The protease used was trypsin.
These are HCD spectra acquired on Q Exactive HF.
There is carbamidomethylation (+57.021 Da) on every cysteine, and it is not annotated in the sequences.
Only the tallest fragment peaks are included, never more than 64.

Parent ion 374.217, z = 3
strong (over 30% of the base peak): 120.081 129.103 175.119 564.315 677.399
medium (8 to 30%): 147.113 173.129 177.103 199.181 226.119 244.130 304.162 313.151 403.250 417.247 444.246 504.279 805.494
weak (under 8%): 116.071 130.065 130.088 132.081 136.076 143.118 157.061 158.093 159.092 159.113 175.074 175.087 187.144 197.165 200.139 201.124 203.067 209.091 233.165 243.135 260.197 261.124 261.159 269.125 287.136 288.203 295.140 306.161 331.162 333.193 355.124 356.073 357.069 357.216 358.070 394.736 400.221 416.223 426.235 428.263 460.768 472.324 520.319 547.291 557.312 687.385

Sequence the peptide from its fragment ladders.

Charge 3+ and m/z 374.217 put the neutral mass of the precursor at 1119.629 Da.

The y-ion series, read from the C-terminus, with a start of 19.018 (water plus a proton):
y1 175.119: +156.101 = R
y2 304.162: +129.043 = E
y3 417.247: +113.085 = L/I
y4 564.315: +147.068 = F
y5 677.399: +113.084 = L/I
y6 805.494: +128.095 = K
Remainder from the last y ion to MH+: 315.14 = a gap, not read here

b ions: N-terminus first, starting mass one proton (1.007):
b2 201.124: +200.117 = a mass that would fit L/I + S, or T + V
b4 444.246: +243.122 = a mass that would fit D + K, or R + S

Given the precursor mass, the b ion at 201.124 and the y ion at 805.494 break bonds that are 115.03 apart: D

From these steps alone: <200.117>DKLFLER. Each L may be isoleucine.

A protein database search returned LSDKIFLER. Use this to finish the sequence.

200.117: LS, 200.116 by calculation
The peptide's calculated mass is 1119.629 Da.

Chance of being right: 0.99
Peak annotations: {"Imm-F": 120.081, "y1-NH3+": 158.093, "a2+": 173.129, "y1+": 175.119, "b2+": 201.124, "internal SD": 203.067, "internal IF-CO": 233.165, "internal LE": 243.135, "internal DK": 244.130, "internal IF": 261.159, "y2-NH3+": 287.136, "y2+": 304.162, "internal SDK-H2O": 313.151, "internal SDK": 331.162, "internal DKI": 357.216, "y6-NH3++": 394.736, "y3-NH3+": 400.221, "y6++": 403.250, "y3+": 417.247, "b4-H2O+": 426.235, "b4+": 444.246, "y7++": 460.768, "y8++": 504.279, "y4-NH3+": 547.291, "y4+": 564.315, "y5+": 677.399, "y6+": 805.494}